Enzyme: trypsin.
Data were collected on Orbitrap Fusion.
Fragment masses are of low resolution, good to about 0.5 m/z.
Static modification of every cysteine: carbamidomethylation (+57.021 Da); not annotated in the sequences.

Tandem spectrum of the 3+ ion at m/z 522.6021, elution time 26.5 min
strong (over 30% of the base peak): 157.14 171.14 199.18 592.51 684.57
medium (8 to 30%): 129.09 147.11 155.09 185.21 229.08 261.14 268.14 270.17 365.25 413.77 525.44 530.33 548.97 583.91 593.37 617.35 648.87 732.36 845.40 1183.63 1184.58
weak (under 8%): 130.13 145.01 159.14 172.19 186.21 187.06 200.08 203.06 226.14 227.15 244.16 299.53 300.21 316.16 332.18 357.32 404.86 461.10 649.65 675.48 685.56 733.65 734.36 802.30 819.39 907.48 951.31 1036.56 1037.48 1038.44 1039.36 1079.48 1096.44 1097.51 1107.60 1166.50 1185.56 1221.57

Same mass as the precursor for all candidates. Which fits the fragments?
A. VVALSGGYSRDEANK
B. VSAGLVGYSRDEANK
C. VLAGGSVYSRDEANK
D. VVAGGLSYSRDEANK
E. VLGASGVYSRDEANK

Candidate A, VVALSGGYSRDEANK.

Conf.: 0.99
Assignments: 129.09 (y1-H2O), 147.11 (y1), 171.14 (a2), 199.18 (b2), 244.16 (y2-NH3), 261.14 (y2), 268.14 (y7-H2O+++ or y7-NH3+++), 270.17 (b3), 332.18 (y3), 365.25 (b4-H2O or b8-H2O++), 461.10 (y4), 548.97 (y10++), 592.51 (y11++), 648.87 (y12++), 684.57 (y13++), 732.36 (y6), 819.39 (y7), 1079.48 (y10-NH3), 1096.44 (y10), 1097.51 (y10 M+1), 1166.50 (y11-NH3), 1183.63 (y11), 1184.58 (y11 M+1)